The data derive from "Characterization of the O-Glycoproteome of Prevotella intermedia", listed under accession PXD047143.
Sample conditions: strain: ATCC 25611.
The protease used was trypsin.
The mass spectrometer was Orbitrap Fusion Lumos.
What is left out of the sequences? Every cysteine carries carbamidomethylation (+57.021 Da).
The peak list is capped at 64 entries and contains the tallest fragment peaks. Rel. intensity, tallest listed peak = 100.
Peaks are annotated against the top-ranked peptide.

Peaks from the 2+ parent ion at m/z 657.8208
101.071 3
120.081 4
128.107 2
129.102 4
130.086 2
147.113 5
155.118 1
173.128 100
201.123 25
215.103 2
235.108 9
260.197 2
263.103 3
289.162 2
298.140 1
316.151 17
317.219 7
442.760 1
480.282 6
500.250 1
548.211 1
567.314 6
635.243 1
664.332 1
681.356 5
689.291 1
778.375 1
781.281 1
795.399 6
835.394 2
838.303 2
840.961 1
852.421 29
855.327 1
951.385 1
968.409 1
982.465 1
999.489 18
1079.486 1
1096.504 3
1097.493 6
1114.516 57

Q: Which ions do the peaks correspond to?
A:
173.128,a(2)
1114.516,y(10)
852.421,y(8)
201.123,b(2)
999.489,y(9)
316.151,b(3)
235.108,internal DF-CO
317.219,y(3)
480.282,y(4)
567.314,y(5)
1097.493,y(10)-NH3
795.399,y(7)
147.113,y(1)
681.356,y(6)
129.102,y(1)-H2O
120.081,imm(F)
263.103,internal DF
1096.504,y(10)-H2O
835.394,y(8)-NH3
130.086,y(1)-NH3
215.103,internal VD
260.197,y(2)
982.465,y(9)-NH3
298.140,b(3)-H2O
500.250,y(9)²⁺
778.375,y(7)-NH3
664.332,y(6)-NH3

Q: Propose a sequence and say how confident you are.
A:
1. TVDFGNNSYGIK, 99%

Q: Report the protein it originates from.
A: Transglycosylase (CTM59_02325, A0A2M8TM29), residues 209 to 220; the same sequence is also encoded elsewhere (other genes: 13).

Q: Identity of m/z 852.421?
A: The signal at m/z 852.421 corresponds to y(8), namely the last 8 residues (GNNSYGIK), charge 1+.